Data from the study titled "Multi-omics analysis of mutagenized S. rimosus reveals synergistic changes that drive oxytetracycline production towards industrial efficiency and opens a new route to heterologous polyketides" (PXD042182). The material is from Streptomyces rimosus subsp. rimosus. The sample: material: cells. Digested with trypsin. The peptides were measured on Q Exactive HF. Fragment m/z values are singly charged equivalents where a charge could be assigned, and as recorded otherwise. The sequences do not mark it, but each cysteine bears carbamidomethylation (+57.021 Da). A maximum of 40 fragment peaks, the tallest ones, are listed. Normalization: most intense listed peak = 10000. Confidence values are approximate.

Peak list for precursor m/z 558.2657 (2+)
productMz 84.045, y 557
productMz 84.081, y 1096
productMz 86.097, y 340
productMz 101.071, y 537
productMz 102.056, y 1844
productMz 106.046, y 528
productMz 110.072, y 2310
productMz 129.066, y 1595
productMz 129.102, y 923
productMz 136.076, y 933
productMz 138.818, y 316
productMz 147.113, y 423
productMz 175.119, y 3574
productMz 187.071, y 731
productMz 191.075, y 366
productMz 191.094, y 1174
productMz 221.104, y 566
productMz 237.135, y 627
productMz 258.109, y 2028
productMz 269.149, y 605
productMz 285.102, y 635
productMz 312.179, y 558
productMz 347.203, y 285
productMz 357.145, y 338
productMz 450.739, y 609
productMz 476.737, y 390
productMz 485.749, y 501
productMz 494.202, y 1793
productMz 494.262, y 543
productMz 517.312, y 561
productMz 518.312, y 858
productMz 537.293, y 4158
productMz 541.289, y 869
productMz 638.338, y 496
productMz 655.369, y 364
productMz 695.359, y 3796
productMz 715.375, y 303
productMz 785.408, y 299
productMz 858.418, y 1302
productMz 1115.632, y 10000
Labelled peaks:
mz,ion
175.12,y1
312.18,y2
537.29,y4
638.34,y5
695.36,y6
858.42,y7
129.07,b2
258.11,b3
101.07,a2
187.07,internal GE
84.05,Imm-E-18
102.06,Imm-E
110.07,Imm-H
136.08,Imm-Y
Sequence: AGEYGTPQHR
Posterior probability: 99%
Formula: C47H70N16O16; Precursor error: +1.1 ppm; Protein's organism: Streptomyces rimosus; Precursor neutral mass: 1114.517 Da; Residues whose order the peaks leave open: A1-G2, P7-Q8